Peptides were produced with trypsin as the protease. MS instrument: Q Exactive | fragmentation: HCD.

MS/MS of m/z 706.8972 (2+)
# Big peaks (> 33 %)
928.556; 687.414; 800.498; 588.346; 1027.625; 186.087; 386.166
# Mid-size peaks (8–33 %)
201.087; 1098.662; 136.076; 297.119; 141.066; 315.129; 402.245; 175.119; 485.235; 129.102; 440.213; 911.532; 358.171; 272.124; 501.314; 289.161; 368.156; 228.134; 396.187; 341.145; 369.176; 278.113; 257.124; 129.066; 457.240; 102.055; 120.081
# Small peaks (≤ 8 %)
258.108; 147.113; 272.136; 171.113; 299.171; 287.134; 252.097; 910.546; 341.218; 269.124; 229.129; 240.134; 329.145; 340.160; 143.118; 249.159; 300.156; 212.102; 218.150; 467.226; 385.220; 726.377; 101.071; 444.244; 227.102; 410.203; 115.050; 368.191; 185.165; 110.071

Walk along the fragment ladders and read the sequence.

With m/z 706.8972 and charge 2+, the precursor has a neutral mass of 1411.780 Da.

Series: y; read from: C-terminus; start: water plus a proton (19.018):
y1 175.119: +156.101 = R
y2 289.161: +114.042 = N
y3 402.245: +113.084 = L/I
y4 501.314: +99.069 = V
y5 588.346: +87.032 = S
y6 687.414: +99.068 = V
y7 800.498: +113.084 = L/I
y8 928.556: +128.058 = Q
y9 1027.625: +99.069 = V
y10 1098.662: +71.037 = A
Going from the last y ion to the whole peptide (MH+): 314.13 = possibly Q + W (order not shown)

b series, N-terminal end first, starting from the mass of a proton (1.007):
b(n) 115.050: +114.043 = perhaps N, or G + G
b(n) 186.087: +71.037 = A
b(n) 315.129: +129.042 = E
b(n) 386.166: +71.037 = A
b(n) 485.235: +99.069 = V
b(n) 726.377: +241.142 = possibly L/I + Q (order not shown)

Sequence with mass gaps: <gap 114.043>AEAVQLVSVLNR. Mass does not tell L from I, so L stands for either.

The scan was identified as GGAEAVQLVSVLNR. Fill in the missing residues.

114.043 = GG (calculated 114.043)
Its calculated mass is 1411.778 Da, and the precursor gives 1411.780.

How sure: firm, 99%
Annotated peaks:
101.071,immonium Q
102.055,immonium E
115.050,b2
129.066,internal-GA
143.118,internal-AV-CO
171.113,internal-AV
175.119,y1
186.087,b3
201.087,internal-AE
228.134,internal-VQ
258.108,internal-GAE
272.124,internal-AEA
272.136,y2-NH3
287.134,a4
289.161,y2
297.119,b4-H2O
299.171,internal-AVQ
300.156,internal-EAV
315.129,b4
329.145,internal-GAEA
341.218,internal-VQL
358.171,a5
368.156,b5-H2O
385.220,y3-NH3
386.166,b5
402.245,y3
457.240,a6
467.226,b6-H2O
485.235,b6
501.314,y4
588.346,y5
687.414,y6
726.377,b8
800.498,y7
910.546,y8-H2O
911.532,y8-NH3
928.556,y8
1027.625,y9
1098.662,y10